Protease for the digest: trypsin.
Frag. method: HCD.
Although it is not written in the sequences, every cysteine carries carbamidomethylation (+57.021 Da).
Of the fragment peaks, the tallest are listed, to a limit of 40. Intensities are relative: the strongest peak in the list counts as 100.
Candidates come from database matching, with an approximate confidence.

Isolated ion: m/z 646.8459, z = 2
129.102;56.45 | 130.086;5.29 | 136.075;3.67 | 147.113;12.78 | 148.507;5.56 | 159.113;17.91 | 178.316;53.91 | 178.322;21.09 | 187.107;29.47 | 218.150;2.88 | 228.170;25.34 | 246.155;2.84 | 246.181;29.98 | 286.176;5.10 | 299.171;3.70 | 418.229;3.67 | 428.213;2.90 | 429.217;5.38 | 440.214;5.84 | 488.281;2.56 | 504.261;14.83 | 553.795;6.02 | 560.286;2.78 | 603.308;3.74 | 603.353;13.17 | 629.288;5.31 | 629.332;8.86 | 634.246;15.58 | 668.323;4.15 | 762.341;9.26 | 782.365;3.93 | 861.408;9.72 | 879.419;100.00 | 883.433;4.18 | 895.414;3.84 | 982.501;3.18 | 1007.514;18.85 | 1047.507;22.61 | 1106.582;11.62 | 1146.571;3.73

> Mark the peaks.
129.102 y1-H2O, 130.086 y1-NH3, 136.075 Y immonium, 147.113 y1, 159.113 a2, 187.107 b2, 228.170 y2-H2O, 246.181 y2, 286.176 b3, 418.229 y4, 440.214 y8^2, 504.261 y9^2, 553.795 y10^2, 634.246 int PNSYGD, 668.323 y6, 782.365 y7, 861.408 y8-H2O, 879.419 y8, 1007.514 y9, 1047.507 b10, 1106.582 y10, 1146.571 b11

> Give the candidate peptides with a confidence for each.
- SVVKPNSYGDVK (99%)

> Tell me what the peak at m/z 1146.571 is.
The ion b11 gives the peak at m/z 1146.571; it corresponds to the first 11 residues (SVVKPNSYGDV), charge 1+.

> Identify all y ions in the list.
y1, y2, y4, y6, y7, y8, y9 and y10.